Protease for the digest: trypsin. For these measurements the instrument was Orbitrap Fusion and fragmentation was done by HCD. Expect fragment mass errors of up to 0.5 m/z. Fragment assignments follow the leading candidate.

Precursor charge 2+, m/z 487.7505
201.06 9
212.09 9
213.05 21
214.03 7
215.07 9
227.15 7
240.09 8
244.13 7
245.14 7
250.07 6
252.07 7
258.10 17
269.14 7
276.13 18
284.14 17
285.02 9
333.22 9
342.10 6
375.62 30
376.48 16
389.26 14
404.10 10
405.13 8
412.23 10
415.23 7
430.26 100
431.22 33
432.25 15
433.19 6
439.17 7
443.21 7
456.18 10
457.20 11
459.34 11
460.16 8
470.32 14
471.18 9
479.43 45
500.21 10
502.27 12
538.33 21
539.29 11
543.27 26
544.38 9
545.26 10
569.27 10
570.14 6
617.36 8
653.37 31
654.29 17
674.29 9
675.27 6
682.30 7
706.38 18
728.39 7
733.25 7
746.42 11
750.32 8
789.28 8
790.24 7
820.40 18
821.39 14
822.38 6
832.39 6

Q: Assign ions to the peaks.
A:
276.13 → y2
333.22 → y3
430.26 → y4
543.27 → y5
706.38 → y6
820.40 → y7
459.34 → y8++
269.14 → b3
545.26 → b5
258.10 → y2-H2O
412.23 → y4-H2O
252.07 → b3-NH3
415.23 → b4-NH3
682.30 → b7-NH3
431.22 → y4 iso1
544.38 → y5 iso1

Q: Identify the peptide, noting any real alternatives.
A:
1. GPNYIPGEK, 0.99